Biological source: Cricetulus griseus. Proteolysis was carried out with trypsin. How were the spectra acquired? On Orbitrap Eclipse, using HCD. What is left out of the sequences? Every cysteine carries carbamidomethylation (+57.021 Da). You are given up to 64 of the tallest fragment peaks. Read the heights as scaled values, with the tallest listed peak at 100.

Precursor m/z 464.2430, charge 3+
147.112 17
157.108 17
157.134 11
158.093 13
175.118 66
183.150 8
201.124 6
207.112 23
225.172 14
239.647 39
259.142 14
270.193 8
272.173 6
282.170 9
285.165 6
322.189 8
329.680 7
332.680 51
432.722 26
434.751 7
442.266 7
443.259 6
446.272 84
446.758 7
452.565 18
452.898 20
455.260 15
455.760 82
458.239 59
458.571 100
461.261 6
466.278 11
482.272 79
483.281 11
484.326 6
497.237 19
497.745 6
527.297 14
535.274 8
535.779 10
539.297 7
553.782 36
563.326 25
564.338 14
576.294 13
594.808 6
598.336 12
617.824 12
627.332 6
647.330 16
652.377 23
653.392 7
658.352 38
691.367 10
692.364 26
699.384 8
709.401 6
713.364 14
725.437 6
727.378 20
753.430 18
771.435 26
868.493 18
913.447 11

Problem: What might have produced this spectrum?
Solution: QRLEAEADRFR
Est. probability: 99%
Other candidates: -

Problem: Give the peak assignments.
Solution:
- y1-H2O, 157.108
- y1-NH3, 158.093
- y1, 175.118
- y3++, 239.647
- b2, 285.165
- y2, 322.189
- y5++, 332.680
- y7++, 432.722
- parent-H2O+++, 458.239
- parent-NH3+++, 458.571
- y3-NH3, 461.261
- y8++, 497.237
- b4, 527.297
- b9++, 535.274
- b9++ isotope, 535.779
- y9++, 553.782
- y4-NH3, 576.294
- b5, 598.336
- y5-NH3, 647.330
- a6, 699.384
- b6, 727.378
- b8, 913.447
Probably co-isolated: RLPDGLTR (2+, m/z 464.27): b2 270.193, y4 446.272, b4 482.272, b5 539.297, b6 652.377, y6 658.352, b7 753.430, y7 771.435